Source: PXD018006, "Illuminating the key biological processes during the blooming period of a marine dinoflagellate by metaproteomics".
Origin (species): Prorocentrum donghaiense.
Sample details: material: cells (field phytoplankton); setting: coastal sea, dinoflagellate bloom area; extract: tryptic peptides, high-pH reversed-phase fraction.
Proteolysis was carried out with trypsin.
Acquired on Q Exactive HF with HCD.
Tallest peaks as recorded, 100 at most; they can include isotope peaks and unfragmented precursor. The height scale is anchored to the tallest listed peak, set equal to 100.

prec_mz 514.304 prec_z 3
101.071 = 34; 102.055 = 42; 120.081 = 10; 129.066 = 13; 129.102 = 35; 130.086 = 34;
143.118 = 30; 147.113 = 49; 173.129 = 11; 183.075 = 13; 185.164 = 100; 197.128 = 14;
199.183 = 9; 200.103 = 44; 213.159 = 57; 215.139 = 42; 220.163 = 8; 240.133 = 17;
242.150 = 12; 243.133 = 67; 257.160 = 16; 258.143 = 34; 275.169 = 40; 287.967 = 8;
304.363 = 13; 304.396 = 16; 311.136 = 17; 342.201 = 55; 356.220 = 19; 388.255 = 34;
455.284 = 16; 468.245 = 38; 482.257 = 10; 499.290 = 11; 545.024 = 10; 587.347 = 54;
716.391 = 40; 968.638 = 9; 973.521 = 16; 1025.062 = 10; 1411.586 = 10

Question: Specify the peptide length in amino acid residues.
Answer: A total of 14 residues.

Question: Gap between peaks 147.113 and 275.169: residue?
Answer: The difference is 128.056, which corresponds to glutamine (Q), residue mass 128.059.

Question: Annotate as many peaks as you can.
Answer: 147.113 -> y1 +K; 275.169 -> y2 +Q; 388.255 -> y3 +I; 587.347 -> y5 +AQ; 716.391 -> y6 +E; 973.521 -> y9 +SGL; 213.159 -> b2 +VI; 342.201 -> b3 +E; 455.284 -> b4 +L; 129.102 -> y1-H2O; 130.086 -> y1-NH3; 257.160 -> y2-H2O; 258.143 -> y2-NH3; 499.290 -> y4-NH3; 185.164 -> a2; 200.103 -> int. AQ; 215.139 -> int. IE-CO; 242.150 -> int. QI; 243.133 -> int. IE; 356.220 -> int. IEL; 101.071 -> imm(Q); 102.055 -> imm(E)

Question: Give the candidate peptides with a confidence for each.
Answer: VIELLSGLEAQIQK
Estimated confidence: firm